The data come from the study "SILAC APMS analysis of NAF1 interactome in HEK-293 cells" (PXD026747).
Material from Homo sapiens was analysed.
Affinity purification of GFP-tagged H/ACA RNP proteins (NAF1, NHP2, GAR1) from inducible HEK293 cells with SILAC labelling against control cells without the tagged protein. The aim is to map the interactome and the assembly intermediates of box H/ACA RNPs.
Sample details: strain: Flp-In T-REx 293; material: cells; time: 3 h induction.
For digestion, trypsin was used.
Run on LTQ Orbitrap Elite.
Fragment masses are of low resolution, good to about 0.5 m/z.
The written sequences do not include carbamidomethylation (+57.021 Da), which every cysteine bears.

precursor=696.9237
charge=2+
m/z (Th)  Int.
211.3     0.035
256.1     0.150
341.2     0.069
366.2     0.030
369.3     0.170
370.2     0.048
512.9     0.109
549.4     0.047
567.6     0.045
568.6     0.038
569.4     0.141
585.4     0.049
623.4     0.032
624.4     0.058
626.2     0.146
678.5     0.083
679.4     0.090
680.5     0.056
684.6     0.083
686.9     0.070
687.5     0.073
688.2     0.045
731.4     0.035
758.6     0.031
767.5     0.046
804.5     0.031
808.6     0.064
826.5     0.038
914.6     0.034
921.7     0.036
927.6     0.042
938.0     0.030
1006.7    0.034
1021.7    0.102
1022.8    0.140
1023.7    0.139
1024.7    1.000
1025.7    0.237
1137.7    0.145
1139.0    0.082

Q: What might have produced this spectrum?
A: AAILPTSIFLTNK[Label:2H(4)]
Match probability: 0.99

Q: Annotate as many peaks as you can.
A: 1024.7 is y9, 1025.7 is y9 iso1, 369.3 is b4, 256.1 is b3, 626.2 is y11^2+, 1137.7 is y10, 569.4 is y10^2+, 512.9 is y9^2+, 341.2 is a4, 808.6 is y7-H2O, 549.4 is b6-H2O, 767.5 is b8, 927.6 is y8, 826.5 is y7, 914.6 is b9, 1006.7 is y9-H2O, 366.2 is y3

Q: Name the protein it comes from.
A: Protein arginine N-methyltransferase 5 (PRMT5, O14744), residues 228 to 240.

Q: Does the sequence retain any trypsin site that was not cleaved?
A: None were missed.

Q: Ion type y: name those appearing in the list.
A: y3, y7, y8, y9, y10 and y11.

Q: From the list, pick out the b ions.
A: b3, b4, b8 and b9.